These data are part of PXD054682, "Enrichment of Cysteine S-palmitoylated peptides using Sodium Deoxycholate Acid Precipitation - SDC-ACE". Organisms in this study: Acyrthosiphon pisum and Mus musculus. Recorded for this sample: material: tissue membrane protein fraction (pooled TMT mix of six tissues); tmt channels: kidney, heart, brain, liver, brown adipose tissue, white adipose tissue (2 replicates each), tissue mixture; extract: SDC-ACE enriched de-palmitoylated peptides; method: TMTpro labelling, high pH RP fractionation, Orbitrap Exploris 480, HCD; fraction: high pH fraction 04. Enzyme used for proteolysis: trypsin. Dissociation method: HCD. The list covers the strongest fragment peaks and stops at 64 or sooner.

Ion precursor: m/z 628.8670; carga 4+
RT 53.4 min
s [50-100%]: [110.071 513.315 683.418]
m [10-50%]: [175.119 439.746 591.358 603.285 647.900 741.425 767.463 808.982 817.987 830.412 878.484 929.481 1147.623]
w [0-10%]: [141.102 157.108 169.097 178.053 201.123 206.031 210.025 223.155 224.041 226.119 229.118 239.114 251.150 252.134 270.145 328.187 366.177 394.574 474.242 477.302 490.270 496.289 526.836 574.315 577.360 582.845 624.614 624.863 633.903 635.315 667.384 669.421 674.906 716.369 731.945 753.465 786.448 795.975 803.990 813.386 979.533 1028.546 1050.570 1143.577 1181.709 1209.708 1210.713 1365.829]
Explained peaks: y1 at 175.119, y4 at 513.315, y6 at 741.425, y7 at 878.484, y7(2+) at 439.746, y8 at 979.533, y8(2+) at 490.270, y9 at 1050.570, y10 at 1147.623, y10(2+) at 574.315, b5(2+) at 477.302, b6(2+) at 526.836, b7 at 1181.709, b7(2+) at 591.358, b7(3+) at 394.574, b8(2+) at 647.900, b9 at 1365.829, b9(2+) at 683.418, b10(2+) at 731.945, b11(2+) at 767.463, b12(2+) at 817.987, b15(3+) at 667.384, y1-18 at 157.108, y4-17 at 496.289, b7-17(2+) at 582.845, b9-17(2+) at 674.906, b12-18(2+) at 808.982, parent-17(4+) at 624.614, int AP-28 at 141.102, int AP at 169.097, int VE-28 at 201.123, int HL-28 at 223.155, int PQ at 226.119, int VE at 229.118, int TH at 239.114, int HL at 251.150, int PAT-18 at 252.134, int PAT at 270.145, int VVE at 328.187, int HLD at 366.177, int PATHLD at 635.315, H immonium at 110.071, parent-17(4+) iso1 at 624.863
Possible identities:
1. RHQK[TMTpro]VVEIAPATHLDPQLR | 99%
Chemical formula: C105[13C]7H187N33[15N]2O30
Calculated mass: 2511.4359 Da
Explained intensity: 83%
Backbone bonds with an ion: 11 of 18
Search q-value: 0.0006
Measured neutral mass: 2511.439 Da
Order taken from the database: R1-V5, L14-D15, P16-L18